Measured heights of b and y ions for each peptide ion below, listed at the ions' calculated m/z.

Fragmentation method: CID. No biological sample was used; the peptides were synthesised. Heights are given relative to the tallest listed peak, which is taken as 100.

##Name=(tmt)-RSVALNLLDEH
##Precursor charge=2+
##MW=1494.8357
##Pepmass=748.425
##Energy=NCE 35
Peak m/z	height	ion
285.119	33	y2+
386.271	17	b1+
400.146	50	y3+
435.772	50	b6++
492.314	50	b7++
513.230	33	y4+
548.856	100	b8++
572.372	17	b3+
626.314	33	y5+
643.409	33	b4+
756.493	17	b5+
853.441	17	y7+
870.536	33	b6+
983.620	33	b7+
1096.704	33	b8+
1211.731	83	b9+
1340.774	50	b10+
END

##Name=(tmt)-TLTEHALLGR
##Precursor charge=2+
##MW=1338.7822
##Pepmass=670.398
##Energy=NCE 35
Peak m/z	height	ion
232.140	4	y2+
331.218	22	b1+
345.224	5	y3+
398.227	5	y7++
406.229	59	b5++
441.748	100	b6++
444.302	20	b2+
448.751	1	y8++
458.309	8	y4+
498.290	60	b7++
505.293	6	y9++
529.346	13	y5+
545.350	17	b3+
554.832	22	b8++
583.343	7	b9++
666.405	5	y6+
674.392	14	b4+
795.447	16	y7+
811.451	19	b5+
882.488	21	b6+
896.495	38	y8+
995.572	13	b7+
1009.579	34	y9+
1108.656	11	b8+
1165.678	9	b9+
END

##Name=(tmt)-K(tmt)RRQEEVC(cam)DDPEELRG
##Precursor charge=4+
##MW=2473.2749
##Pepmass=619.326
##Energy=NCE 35
Peak m/z	height	ion
345.224	7	y3+
350.685	2	y6++
386.249	3	b5+++
429.263	6	b6+++
462.286	2	b7+++
474.267	4	y4+
514.348	1	b4++
515.629	2	b8+++
545.727	2	y9++
553.972	39	b9+++
577.925	2	y14+++
578.869	4	b5++
587.428	16	b1+
592.314	100	b10+++
595.261	3	y10++
603.310	6	y5+
643.391	1	b6++
667.679	4	b12+++
700.362	32	y6+
710.693	11	b13+++
748.388	1	b14+++
772.940	2	b8++
800.422	1	b15+++
815.389	4	y7+
830.454	3	b9++
887.967	8	b10++
END

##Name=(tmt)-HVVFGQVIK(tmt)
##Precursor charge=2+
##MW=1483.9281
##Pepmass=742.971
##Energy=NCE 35
Peak m/z	height	ion
367.229	63	b1+
376.276	49	y1+
449.261	4	b6++
466.298	70	b2+
489.360	38	y2+
498.795	3	b7++
565.366	66	b3+
588.428	22	y3+
712.434	45	b4+
716.487	13	y4+
769.456	9	b5+
773.508	57	y5+
897.514	20	b6+
920.577	86	y6+
996.583	29	b7+
1019.645	100	y7+
1109.667	35	b8+
1118.714	64	y8+
END

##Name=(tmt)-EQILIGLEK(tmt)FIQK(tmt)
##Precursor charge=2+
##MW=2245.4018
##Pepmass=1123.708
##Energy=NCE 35
Peak m/z	height	ion
359.213	10	b1+
376.276	14	y1+
487.271	33	b2+
504.334	15	y2+
600.355	33	b3+
617.418	13	y3+
625.897	2	y6++
682.439	1	y7++
710.950	12	y8++
713.440	65	b4+
741.968	2	b9++
764.487	15	y4+
767.492	11	y9++
815.503	14	b10++
824.034	10	y10++
826.524	53	b5+
872.045	10	b11++
880.576	5	y11++
883.545	16	b6+
936.074	21	b12++
944.605	17	y12++
996.629	18	b7+
1250.787	22	y6+
1363.871	14	y7+
1420.893	100	y8+
1482.930	16	b9+
1533.977	32	y9+
1629.998	21	b10+
1647.061	27	y10+
1743.082	19	b11+
1760.145	7	y11+
1871.141	13	b12+
1888.204	5	y12+
END

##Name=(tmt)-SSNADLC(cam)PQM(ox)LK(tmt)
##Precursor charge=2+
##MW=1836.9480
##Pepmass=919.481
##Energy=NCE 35
Peak m/z	height	ion
376.276	20	y1+
704.341	100	b5+
717.868	10	y10++
817.425	30	b6+
861.507	30	y5+
977.456	50	b7+
1021.537	20	y6+
1134.621	40	y7+
1462.687	10	b11+
END

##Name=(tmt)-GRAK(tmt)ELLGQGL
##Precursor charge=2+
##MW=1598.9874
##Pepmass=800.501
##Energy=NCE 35
Peak m/z	height	ion
443.293	4	b2+
487.287	3	y5+
500.819	38	b5++
514.330	2	b3+
543.840	5	y8++
557.361	23	b6++
600.372	21	y6+
613.903	48	b7++
642.414	32	b8++
657.409	4	y10++
706.443	100	b9++
734.954	73	b10++
871.588	4	b4+
1000.630	10	b5+
1086.672	5	y8+
1113.714	6	b6+
1157.709	7	y9+
1226.798	7	b7+
1283.820	6	b8+
1313.810	1	y10+
END

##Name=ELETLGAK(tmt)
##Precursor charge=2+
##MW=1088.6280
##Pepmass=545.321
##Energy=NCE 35
Peak m/z	height	ion
243.134	1	b2+
359.737	3	y5++
372.177	3	b3+
376.276	37	y1+
424.258	6	y6++
447.313	19	y2+
473.224	12	b4+
480.800	5	y7++
504.334	100	y3+
586.308	43	b5+
617.418	12	y4+
643.330	10	b6+
714.367	15	b7+
718.466	9	y5+
847.509	3	y6+
END

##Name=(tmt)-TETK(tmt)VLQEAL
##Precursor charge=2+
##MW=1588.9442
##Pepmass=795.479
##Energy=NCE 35
Peak m/z	height	ion
331.218	2	b1+
460.240	15	y4+
509.321	15	b5++
561.308	2	b3+
565.853	16	y8++
573.324	5	y5+
629.892	33	b7++
630.374	15	y9++
672.393	3	y6+
694.414	100	b8++
729.932	79	b9++
918.566	4	b4+
1017.634	6	b5+
1029.651	3	y7+
1130.698	13	y8+
1258.777	2	b7+
1259.741	3	y9+
END

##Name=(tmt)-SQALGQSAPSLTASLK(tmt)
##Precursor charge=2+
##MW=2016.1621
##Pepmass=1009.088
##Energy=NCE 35
Peak m/z	height	ion
317.202	5	b1+
376.276	24	y1+
445.261	21	b2+
489.360	8	y2+
516.298	27	b3+
523.326	2	y8++
576.392	16	y3+
602.361	7	y10++
629.382	34	b4+
647.429	22	y4+
686.403	13	b5+
748.477	25	y5+
786.962	5	y14++
814.462	45	b6+
861.561	9	y6+
901.494	30	b7+
948.593	6	y7+
972.531	61	b8+
1045.646	100	y8+
1069.584	1	b9+
1116.683	33	y9+
1156.616	5	b10+
1203.715	35	y10+
1269.700	10	b11+
1331.773	8	y11+
1370.748	12	b12+
1388.795	37	y12+
1441.785	5	b13+
1501.879	10	y13+
1528.817	5	b14+
1572.916	4	y14+
1641.901	5	b15+
1700.974	1	y15+
END

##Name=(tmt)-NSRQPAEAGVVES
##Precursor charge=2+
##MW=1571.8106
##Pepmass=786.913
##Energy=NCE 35
Peak m/z	height	ion
334.161	1	y3+
344.213	2	b1+
431.245	3	b2+
433.229	2	y4+
442.251	1	b6++
506.772	19	b7++
542.291	12	b8++
561.288	3	y6+
570.802	32	b9++
571.794	4	y11++
587.346	8	b3+
620.336	54	b10++
669.870	57	b11++
690.330	3	y7+
715.405	9	b4+
734.391	100	b12++
761.368	3	y8+
812.458	1	b5+
858.420	5	y9+
883.495	5	b6+
986.479	2	y10+
1012.537	7	b7+
1083.574	3	b8+
1140.596	3	b9+
1142.580	3	y11+
1229.612	3	y12+
1239.664	12	b10+
1338.733	5	b11+
END

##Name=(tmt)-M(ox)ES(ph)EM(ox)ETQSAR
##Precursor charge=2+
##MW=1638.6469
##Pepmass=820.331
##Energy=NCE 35
Peak m/z	height	ion
246.156	1	y2+
333.188	2	y3+
377.206	4	b1+
419.690	1	y7++
461.247	3	y4+
506.248	9	b2+
562.294	11	y5+
632.232	2	y10++
673.247	4	b3+
691.337	9	y6+
802.289	100	b4+
838.372	4	y7+
949.325	7	b5+
967.415	13	y8+
1078.367	6	b6+
1134.413	6	y9+
1307.473	1	b8+
END